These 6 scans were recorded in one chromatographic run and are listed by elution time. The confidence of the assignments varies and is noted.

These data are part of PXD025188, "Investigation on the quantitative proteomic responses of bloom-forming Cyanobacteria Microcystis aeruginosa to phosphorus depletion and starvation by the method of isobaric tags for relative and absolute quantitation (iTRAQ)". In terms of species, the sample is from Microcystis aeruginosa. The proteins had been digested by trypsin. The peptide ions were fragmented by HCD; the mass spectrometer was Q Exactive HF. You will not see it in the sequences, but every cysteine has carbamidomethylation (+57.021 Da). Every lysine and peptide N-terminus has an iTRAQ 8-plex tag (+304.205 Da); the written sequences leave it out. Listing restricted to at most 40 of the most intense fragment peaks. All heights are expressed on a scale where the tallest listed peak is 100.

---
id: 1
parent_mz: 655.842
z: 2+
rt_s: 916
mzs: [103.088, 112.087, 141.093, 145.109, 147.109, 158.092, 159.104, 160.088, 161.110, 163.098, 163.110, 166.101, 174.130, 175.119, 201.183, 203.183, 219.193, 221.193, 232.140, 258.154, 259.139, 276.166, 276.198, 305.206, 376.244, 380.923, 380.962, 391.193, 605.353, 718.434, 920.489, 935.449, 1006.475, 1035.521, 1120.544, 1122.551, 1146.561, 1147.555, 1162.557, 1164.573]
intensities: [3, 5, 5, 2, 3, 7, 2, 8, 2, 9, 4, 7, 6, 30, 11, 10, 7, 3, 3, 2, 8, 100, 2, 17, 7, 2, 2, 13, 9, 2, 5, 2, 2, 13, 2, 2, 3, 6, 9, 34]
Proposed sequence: ATGAISDDTR
Confidence: confident
Observed mass: 1309.669 Da
Order not fixed by the main ion series: T2-A4, S6-D7
What each peak is:
112.087	imm. R-NH3
158.092	y1-NH3+
175.119	y1+
258.154	y2-H2O+
259.139	y2-NH3+
276.166	y2+
376.244	b1+
391.193	y3+
605.353	b4+
718.434	b5+
920.489	b7+
935.449	y9+
1035.521	b8+

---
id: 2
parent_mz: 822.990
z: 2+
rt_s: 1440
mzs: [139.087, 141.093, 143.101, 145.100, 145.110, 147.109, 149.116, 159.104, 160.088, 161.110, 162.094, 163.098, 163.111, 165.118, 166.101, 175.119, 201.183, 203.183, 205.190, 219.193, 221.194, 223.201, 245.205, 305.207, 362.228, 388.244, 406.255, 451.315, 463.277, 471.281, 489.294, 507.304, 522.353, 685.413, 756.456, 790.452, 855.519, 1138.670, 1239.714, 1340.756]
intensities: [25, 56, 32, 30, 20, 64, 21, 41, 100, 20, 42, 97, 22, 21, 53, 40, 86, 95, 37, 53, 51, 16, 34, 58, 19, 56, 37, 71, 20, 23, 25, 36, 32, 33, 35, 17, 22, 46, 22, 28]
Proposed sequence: TTPSVVAYAK
Confidence: confident
Observed mass: 1643.965 Da
Order not fixed by the main ion series: P3-V5
What each peak is:
406.255	b1+
451.315	y1+
489.294	b2-H2O+
507.304	b2+
522.353	y2+
685.413	y3+
756.456	y4+
790.452	b5+
855.519	y5+
1138.670	y8+
1239.714	y9+

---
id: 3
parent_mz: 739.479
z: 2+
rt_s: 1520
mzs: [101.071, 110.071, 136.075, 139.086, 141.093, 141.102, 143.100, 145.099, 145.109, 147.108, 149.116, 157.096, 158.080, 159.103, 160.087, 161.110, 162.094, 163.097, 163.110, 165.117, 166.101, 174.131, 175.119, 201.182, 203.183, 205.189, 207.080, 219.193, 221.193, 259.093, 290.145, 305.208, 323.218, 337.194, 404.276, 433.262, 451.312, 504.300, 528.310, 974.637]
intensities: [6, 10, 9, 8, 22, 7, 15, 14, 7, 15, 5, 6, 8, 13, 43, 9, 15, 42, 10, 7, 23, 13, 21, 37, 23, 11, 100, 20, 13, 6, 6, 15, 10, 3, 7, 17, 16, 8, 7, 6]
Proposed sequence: QAPLLVTK
Confidence: probable
Observed mass: 1476.943 Da
Order not fixed by the main ion series: Q1-A2, P3-T7
What each peak is:
101.071	imm. Q
451.312	y1+
504.300	b2+
974.637	y6+

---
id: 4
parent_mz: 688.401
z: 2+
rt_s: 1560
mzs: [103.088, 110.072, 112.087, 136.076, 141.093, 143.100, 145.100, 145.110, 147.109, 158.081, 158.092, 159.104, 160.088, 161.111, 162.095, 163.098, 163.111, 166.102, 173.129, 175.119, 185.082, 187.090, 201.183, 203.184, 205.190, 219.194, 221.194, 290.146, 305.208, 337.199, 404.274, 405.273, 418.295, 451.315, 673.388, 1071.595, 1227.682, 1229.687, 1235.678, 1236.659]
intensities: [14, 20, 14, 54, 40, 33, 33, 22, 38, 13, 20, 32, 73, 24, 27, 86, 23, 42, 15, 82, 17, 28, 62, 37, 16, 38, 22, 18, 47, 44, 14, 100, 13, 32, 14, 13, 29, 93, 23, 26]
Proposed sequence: GAGNLASLAAAR
Confidence: possible
Observed mass: 1374.787 Da
What each peak is:
112.087	imm. R-NH3
158.092	y1-NH3+
175.119	y1+
405.273	a2+

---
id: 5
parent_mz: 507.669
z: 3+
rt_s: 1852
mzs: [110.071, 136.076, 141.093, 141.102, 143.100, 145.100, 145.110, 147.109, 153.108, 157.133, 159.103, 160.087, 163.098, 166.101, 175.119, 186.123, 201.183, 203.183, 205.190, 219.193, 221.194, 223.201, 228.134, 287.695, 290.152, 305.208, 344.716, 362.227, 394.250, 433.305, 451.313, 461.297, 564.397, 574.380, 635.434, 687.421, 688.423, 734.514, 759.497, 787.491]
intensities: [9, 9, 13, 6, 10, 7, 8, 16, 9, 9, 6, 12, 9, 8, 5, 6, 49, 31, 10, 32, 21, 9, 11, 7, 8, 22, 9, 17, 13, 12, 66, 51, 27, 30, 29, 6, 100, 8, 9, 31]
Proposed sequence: GVLNVVAIK
Confidence: confident
Observed mass: 1519.985 Da
Order not fixed by the main ion series: none
What each peak is:
228.134	int(LN)
305.208	whole tag
362.227	b1+
433.305	a2+
451.313	y1+
461.297	b2+
564.397	y2+
574.380	b3+
635.434	y3+
688.423	b4+
759.497	a5+
787.491	b5+

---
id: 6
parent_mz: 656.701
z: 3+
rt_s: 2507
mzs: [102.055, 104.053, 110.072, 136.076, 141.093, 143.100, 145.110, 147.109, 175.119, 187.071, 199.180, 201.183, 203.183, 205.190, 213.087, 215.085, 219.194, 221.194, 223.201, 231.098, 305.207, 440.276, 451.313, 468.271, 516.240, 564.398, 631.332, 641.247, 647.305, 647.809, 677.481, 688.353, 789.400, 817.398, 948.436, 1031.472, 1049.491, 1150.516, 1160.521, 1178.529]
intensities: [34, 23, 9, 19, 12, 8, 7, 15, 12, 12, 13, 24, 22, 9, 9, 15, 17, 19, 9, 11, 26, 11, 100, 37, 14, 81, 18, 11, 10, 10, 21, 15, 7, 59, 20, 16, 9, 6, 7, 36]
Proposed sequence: YYGEMTELLLK
Confidence: confident
Observed mass: 1967.081 Da
Order not fixed by the main ion series: none
What each peak is:
102.055	imm. E
104.053	imm. M
136.076	imm. Y
187.071	int(GE)
213.087	int(TE-H2O)
231.098	int(TE)
305.207	whole tag
440.276	a1+
451.313	y1+
468.271	b1+
564.398	y2+
631.332	b2+
677.481	y3+
688.353	b3+
789.400	a4+
817.398	b4+
948.436	b5+
1031.472	b6-H2O+
1049.491	b6+
1160.521	b7-H2O+
1178.529	b7+